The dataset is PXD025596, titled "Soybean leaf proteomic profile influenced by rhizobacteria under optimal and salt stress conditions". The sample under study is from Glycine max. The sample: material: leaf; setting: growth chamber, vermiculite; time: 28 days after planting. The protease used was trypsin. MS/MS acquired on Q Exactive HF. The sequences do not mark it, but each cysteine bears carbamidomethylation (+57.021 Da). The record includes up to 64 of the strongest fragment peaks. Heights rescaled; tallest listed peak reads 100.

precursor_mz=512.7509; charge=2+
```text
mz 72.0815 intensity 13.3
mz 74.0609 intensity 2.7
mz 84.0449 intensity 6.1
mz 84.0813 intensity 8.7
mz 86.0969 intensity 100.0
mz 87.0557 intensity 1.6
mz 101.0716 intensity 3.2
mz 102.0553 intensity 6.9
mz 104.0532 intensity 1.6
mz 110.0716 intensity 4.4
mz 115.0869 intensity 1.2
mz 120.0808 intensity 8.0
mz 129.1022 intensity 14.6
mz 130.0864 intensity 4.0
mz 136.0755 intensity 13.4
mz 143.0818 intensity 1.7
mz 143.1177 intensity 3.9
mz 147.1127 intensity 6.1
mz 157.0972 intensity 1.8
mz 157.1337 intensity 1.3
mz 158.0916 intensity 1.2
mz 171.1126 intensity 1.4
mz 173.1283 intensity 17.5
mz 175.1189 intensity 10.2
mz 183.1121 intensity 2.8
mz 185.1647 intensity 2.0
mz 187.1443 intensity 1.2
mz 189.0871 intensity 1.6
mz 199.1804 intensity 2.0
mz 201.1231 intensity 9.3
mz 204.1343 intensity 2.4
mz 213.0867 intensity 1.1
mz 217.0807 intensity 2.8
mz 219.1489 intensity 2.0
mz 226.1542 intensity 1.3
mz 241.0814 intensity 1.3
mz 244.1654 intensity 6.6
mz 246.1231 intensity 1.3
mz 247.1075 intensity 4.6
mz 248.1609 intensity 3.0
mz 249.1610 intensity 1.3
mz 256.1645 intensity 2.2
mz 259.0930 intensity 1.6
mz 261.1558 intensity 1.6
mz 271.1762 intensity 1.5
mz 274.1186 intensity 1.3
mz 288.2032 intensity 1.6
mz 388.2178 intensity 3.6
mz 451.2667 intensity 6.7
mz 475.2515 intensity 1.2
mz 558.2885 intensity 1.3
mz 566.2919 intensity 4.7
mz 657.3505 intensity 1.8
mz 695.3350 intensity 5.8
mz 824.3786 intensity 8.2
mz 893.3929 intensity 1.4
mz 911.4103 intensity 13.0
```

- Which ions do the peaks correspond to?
  175.1189  y1
288.2032  y2
451.2667  y3
566.2919  y4
695.3350  y5
824.3786  y6
911.4103  y7
201.1231  b2
158.0916  y1-NH3
271.1762  y2-NH3
893.3929  y7-H2O
183.1121  b2-H2O
173.1283  a2
189.0871  int. SE-CO
217.0807  int. SE
241.0814  int. EE-H2O
259.0930  int. EE
84.0449  immonium E-H2O
86.0969  immonium L/I
102.0553  immonium E
136.0755  immonium Y

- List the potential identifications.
  ISEEDYIR
Confidence in the match: almost certain, 99%
Also possible: none close